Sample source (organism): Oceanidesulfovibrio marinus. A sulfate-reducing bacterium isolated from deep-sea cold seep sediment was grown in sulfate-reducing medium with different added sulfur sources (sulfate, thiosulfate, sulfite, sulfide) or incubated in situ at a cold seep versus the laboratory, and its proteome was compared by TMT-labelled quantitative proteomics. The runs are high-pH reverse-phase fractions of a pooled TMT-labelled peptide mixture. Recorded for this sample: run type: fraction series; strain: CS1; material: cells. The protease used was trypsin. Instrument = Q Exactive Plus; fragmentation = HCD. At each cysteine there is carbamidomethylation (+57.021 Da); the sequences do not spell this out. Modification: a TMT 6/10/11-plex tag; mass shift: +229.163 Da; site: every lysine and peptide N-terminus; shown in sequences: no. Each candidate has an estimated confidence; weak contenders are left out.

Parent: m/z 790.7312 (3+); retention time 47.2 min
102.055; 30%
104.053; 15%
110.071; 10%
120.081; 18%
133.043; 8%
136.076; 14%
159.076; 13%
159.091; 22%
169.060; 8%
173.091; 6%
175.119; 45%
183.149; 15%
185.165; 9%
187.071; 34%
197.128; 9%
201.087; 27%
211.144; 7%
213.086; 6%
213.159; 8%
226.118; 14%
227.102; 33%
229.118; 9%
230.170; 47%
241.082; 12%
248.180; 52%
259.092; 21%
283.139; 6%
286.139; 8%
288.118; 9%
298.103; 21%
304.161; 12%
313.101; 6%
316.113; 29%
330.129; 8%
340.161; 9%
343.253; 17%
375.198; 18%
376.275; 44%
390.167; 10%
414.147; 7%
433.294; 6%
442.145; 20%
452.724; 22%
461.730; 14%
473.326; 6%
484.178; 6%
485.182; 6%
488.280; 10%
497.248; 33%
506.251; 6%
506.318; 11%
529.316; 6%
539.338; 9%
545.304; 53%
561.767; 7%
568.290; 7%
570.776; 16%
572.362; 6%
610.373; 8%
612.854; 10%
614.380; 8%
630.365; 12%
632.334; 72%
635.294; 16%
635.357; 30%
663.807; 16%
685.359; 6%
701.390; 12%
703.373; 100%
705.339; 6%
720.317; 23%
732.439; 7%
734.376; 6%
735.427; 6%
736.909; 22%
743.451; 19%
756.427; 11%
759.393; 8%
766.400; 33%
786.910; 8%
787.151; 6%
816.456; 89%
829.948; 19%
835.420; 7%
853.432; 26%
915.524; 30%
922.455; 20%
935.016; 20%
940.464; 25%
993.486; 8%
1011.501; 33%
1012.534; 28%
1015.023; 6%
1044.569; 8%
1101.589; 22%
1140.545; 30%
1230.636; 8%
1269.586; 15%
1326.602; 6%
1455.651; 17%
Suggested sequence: LYEMSSAEEGEVLASGLAER
Conf.: 99%
Precursor error: +4.0 ppm
Matched intensity: 60%
Bonds covered: 19 of 19
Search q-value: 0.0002
Observed mass: 2369.172 Da
Stretches of unproven order: none
Labelled peaks:
102.055  Imm-E
104.053  Imm-M
136.076  Imm-Y
159.076  int. SA
169.060  int. EG-H2O
173.091  int. AE-CO
175.119  y1
185.165  int. VL-CO
187.071  int. EG
201.087  int. AE
213.159  int. VL
229.118  int. EV
230.170  whole tag
241.082  int. EE-H2O
259.092  int. EE
286.139  int. GEV
288.118  int. SAE
298.103  int. EEG-H2O
304.161  y2
316.113  int. EEG
330.129  int. AEE
343.253  b1
375.198  y3
488.280  y4
506.318  b2
545.304  y5
632.334  y6
635.357  b3
685.359  y7-H2O
703.373  y7
766.400  b4
816.456  y8
835.420  b5-H2O
853.432  b5
915.524  y9
922.455  b6-H2O
940.464  b6
993.486  b7-H2O
1011.501  b7
1044.569  y10
1101.589  y11
1140.545  b8
1230.636  y12
1269.586  b9
1326.602  b10
1455.651  b11